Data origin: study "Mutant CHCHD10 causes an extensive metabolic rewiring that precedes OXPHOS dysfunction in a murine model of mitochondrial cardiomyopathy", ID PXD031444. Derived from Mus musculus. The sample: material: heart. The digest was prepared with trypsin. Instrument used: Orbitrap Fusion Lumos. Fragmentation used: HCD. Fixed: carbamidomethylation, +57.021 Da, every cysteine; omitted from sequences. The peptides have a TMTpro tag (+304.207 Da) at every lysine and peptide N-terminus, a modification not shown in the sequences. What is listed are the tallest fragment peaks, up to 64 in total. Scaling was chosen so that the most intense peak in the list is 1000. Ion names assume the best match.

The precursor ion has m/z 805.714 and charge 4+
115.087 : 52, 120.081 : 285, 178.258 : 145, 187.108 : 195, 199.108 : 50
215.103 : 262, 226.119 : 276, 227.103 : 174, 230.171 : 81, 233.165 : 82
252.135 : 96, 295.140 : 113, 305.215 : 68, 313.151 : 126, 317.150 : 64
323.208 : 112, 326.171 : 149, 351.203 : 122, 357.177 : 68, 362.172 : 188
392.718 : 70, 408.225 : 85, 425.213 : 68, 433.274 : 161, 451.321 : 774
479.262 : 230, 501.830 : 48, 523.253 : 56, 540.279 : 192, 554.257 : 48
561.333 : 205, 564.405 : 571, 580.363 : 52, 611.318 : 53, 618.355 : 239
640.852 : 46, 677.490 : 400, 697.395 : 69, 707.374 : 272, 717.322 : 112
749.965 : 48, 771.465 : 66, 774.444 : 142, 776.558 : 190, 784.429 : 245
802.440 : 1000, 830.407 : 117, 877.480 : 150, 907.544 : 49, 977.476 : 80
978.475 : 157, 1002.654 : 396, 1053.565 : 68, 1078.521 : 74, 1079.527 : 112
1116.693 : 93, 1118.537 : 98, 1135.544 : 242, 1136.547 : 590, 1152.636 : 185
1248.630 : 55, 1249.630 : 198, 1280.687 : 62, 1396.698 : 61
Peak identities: 451.321 y1 +K, 564.405 y2 +L, 677.490 y3 +L, 776.558 y4 +V, 1002.654 y6 +PE, 501.830 y6 2+, 1116.693 y7 +N, 771.465 y11 2+, 433.274 b1 +Q, 561.333 b2 +Q, 618.355 b3 +G, 802.440 b5 +PS, 1053.565 b8 +PPG, 1152.636 b9 +V, 1280.687 b10 +Q, 697.395 b4-H2O, 784.429 b5-H2O, 774.444 a5, 187.108 int(DV-CO), 199.108 int(PE-CO), 215.103 int(DV), 226.119 int(PQ), 227.103 int(PE), 252.135 int(PPG), 295.140 int(PQS-H2O), 313.151 int(PQS), 326.171 int(PEV), 351.203 int(PPGV), 357.177 int(QLD), 479.262 int(PPGVQ), 540.279 int(PQSLN), 305.215 tag ion
Likeliest peptide: QQGPSPPGVQLDVAPQSLNPEVLLK (confidence 99%)
Modified residues: only the fixed ones | Explained intensity: 64% | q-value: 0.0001 | Protein: Bcl-2-like protein 13 (Bcl2l13, P59017) | Species: Mus musculus | Neutral mass: 3218.827 Da | Order taken from the database: P4-S5, P6-G8, L11-A14, P15-L18, P20-E21